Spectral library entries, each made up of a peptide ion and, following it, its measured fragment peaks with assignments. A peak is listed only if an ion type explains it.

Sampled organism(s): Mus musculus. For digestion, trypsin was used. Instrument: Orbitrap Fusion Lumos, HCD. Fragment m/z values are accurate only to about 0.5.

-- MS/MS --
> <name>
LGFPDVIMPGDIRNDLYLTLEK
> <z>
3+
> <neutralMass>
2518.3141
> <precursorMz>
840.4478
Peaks
1) 120.2:45 (F immonium)
2) 129.2:16 (y1-H2O)
3) 136.1:14 (Y immonium)
4) 147.1:18 (y1)
5) 258.2:17 (y2-H2O)
6) 276.1:15 (y2)
7) 389.3:18 (y3)
8) 397.3:18 (b4-H2O)
9) 490.4:18 (y4)
10) 512.4:7 (b5-H2O)
11) 601.3:10 (a6)
12) 603.4:10 (y5)
13) 689.6:53 (y11++)
14) 735.1:23 (y19+++)
15) 775.4:10 (y13++)
16) 784.0:11 (y20+++)
17) 824.1:100 (y14++)
18) 889.6:57 (y15++)
19) 945.9:39 (y16++)
20) 995.6:34 (y17++)
21) 1044.5:8 (y18-NH3++ or y18-H2O++)
22) 1053.2:47 (y18++)
23) 1101.7:48 (y19++)
24) 1377.8:9 (y11)
25) 1646.9:15 (y14)
26) 1648.0:7 (y14 13C)
Assignment confidence: 0.99

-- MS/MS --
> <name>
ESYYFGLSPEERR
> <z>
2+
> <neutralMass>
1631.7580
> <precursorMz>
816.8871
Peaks
1) 136.1:100 (Y immonium)
2) 175.2:57 (y1)
3) 331.2:29 (y2)
4) 362.2:24 (b3-H2O)
5) 380.2:26 (b3)
6) 460.3:23 (y3)
7) 472.4:19 (y8++)
8) 543.4:14 (b4)
9) 686.4:17 (y5)
10) 690.4:15 (b5)
11) 752.8:60 (y12++)
12) 773.5:29 (y6)
13) 807.8:36 (precursor-H2O++)
14) 926.5:29 (y8-NH3)
15) 943.6:19 (y8)
16) 1073.5:22 (y9-NH3)
Assignment confidence: 0.99

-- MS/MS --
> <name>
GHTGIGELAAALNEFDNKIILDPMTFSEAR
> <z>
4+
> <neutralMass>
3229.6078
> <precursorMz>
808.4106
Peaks
1) 175.1:11 (y1)
2) 195.1:13 (b2)
3) 246.1:15 (y2)
4) 353.2:6 (b4)
5) 383.3:12 (b8++)
6) 418.9:24 (b9++)
7) 454.3:18 (b10++)
8) 462.2:22 (y4)
9) 505.3:7 (b6-H2O)
10) 527.5:7 (y9++)
11) 609.3:19 (y5)
12) 652.4:13 (b7)
13) 710.4:40 (y6)
14) 711.4:17 (y6 13C)
15) 765.4:19 (b8 or b22+++)
16) 836.5:23 (b9)
17) 841.4:17 (y7)
18) 907.5:21 (b10)
19) 938.4:100 (y8)
20) 939.5:43 (y8 13C)
21) 976.6:38 (b19++)
22) 978.5:36 (b11)
23) 1033.0:14 (b20++)
24) 1053.5:32 (y9)
25) 1054.6:15 (y9 13C)
26) 1070.6:11 (y18++)
27) 1091.6:10 (b12)
28) 1147.3:14 (b22++)
29) 1166.6:25 (y10)
30) 1167.6:11 (y10 13C)
31) 1279.7:14 (y11)
32) 1280.7:8 (y11 13C)
33) 1392.8:8 (y12)
Assignment confidence: 0.99